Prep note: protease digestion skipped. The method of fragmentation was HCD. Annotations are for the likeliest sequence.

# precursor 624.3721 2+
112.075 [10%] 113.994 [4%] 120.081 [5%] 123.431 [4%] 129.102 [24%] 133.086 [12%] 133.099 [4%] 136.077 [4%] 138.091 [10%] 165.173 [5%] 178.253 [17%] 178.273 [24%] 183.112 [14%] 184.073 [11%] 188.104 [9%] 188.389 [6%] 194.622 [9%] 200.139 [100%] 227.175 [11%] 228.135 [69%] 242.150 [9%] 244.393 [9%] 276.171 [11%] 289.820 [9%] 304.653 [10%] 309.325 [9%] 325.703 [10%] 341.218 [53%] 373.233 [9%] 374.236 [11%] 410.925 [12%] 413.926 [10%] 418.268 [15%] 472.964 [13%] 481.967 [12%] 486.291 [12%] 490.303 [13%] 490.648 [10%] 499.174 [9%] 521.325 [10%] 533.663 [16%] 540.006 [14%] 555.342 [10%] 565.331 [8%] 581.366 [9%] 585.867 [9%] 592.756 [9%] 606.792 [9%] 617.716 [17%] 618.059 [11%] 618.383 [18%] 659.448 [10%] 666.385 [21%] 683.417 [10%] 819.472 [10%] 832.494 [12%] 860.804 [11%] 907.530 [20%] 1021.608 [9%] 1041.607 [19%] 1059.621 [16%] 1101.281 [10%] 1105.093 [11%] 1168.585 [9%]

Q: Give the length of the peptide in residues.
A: A total of 11 residues.

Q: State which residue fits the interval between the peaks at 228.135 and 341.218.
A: That is a gap of 113.083, so it matches leucine or isoleucine (L/I) (residue mass 113.084).

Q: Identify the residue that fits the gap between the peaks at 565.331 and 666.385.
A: They sit 101.054 apart, and that matches threonine (T) (residue mass 101.048).

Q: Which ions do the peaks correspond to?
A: 200.139 a2, 228.135 b2, 341.218 b3, 666.385 y6, 907.530 y8, 1041.607 b9-H2O, 1059.621 b9, 418.268 y4, 683.417 b6, 565.331 y5, 120.081 F immonium

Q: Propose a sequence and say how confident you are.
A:
#1 NLILQTFKTVA, probability 0.99

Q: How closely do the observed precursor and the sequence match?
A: Calculated m/z: 624.3715; error: +0.9 ppm.

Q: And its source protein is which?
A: Programmed cell death protein 10 (PDCD10, Q9BUL8), residues 202 to 212.

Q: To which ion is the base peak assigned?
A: m/z 200.139 = a2; the first 2 residues (NL), charge 1+, minus CO.

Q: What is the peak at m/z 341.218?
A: What appears at m/z 341.218 is b3, namely the first 3 residues (NLI), charge 1+.